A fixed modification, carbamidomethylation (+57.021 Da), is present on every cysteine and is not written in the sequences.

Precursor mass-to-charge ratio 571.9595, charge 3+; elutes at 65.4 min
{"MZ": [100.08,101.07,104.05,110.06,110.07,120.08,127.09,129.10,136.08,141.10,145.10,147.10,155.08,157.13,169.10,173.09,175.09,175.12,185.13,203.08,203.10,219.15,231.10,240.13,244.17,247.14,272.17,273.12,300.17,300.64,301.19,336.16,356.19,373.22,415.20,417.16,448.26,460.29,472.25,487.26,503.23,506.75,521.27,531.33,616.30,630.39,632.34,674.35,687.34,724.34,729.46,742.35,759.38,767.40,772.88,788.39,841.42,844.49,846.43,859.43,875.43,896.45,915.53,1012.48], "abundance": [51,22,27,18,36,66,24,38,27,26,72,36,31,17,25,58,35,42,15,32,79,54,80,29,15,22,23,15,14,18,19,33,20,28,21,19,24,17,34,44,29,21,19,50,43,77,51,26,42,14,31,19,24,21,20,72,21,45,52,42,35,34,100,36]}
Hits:
* MAATQPAALATAENPTR	99%
PTMs: none
Molecular formula: C71H120N22O25S
Precursor error: +3.0 ppm
Intensity explained: 25%
Bond coverage: 10 of 16
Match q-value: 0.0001
Protein's organism: Chlamydomonas reinhardtii
Order taken from the database: M1-A2, A3-Q5, P6-A8, P15-T16
Identified fragments:
788.39,y7
487.26,y4
616.30,y5
859.43,y8
175.12,y1
687.34,y6
175.09,a2
203.08,b2
503.23,b5
240.13,int. PAA
373.22,y3
104.05,Imm-M
101.07,Imm-Q
841.42,y8-H2O
356.19,y3-NH3
742.35,b8
724.34,b8-H2O
Likely co-fragmented peptide: ATGNTFLHSNPEFGPK [z=3] - b2 173.09, y2 244.17, y3 301.19, y4 448.26, y6 674.35, y8 875.43, y9 1012.48

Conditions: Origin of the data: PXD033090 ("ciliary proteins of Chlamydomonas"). The origin of the sample is Chlamydomonas reinhardtii. Recorded for this sample: strain: 21gr (CC-1690, mt+); genotype: wild type; material: cilia. Protein digestion was performed with trypsin. MS/MS on Q Exactive HF, fragmentation by HCD.